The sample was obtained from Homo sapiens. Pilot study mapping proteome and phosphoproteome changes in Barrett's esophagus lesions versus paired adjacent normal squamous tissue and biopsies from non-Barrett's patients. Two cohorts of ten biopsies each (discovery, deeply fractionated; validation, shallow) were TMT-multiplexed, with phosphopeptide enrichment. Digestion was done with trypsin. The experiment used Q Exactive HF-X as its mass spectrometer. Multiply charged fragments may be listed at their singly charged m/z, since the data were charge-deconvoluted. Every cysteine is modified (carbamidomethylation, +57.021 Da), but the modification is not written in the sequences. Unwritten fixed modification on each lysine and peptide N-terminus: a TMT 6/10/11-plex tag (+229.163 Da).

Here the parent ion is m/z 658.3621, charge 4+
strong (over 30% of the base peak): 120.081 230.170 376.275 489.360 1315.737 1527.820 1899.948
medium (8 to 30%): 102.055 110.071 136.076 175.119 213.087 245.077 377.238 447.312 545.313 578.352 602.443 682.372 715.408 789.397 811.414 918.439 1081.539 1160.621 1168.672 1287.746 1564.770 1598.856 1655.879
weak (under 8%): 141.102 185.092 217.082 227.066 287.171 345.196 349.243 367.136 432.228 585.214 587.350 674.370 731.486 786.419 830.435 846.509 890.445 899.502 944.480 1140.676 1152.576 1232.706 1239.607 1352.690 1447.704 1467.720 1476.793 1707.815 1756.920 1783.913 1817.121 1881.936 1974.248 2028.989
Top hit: DSLHEKFPDAGEDELLK
ID confidence: almost certain, 99%
Could also be: none
Modified residues: only the fixed ones
Chemical formula: C109[13C]12H191N24[15N]3O37
Error: -0.6 ppm
Matched intensity: 69%
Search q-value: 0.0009
Source protein: Ras GTPase-activating-like protein IQGAP1 (IQGAP1, P46940)
Protein positions: 1169-1185
Taxon: Homo sapiens
Measured neutral mass: 2629.419 Da
Order taken from the database: P8-D9
Ions assigned: 1315.737 (b7); 376.275 (y1); 489.360 (y2); 120.081 (immonium F); 1527.820 (b9); 230.170 (intact tag); 1899.948 (b13); 1168.672 (b6); 110.071 (immonium H); 1287.746 (a7); 102.055 (immonium E); 602.443 (y3); 213.087 (internal PD); 545.313 (b3); 682.372 (b4); 1655.879 (b11); 245.077 (internal ED); 811.414 (b5); 1598.856 (b10); 2028.989 (b14); 432.228 (b2); 345.196 (b1); 185.092 (internal PD-CO); 227.066 (internal ED-H2O); 731.486 (y4); 1881.936 (b13-H2O); 217.082 (internal ED-CO); 1140.676 (a6); 846.509 (y5); 585.214 (internal PDAGED)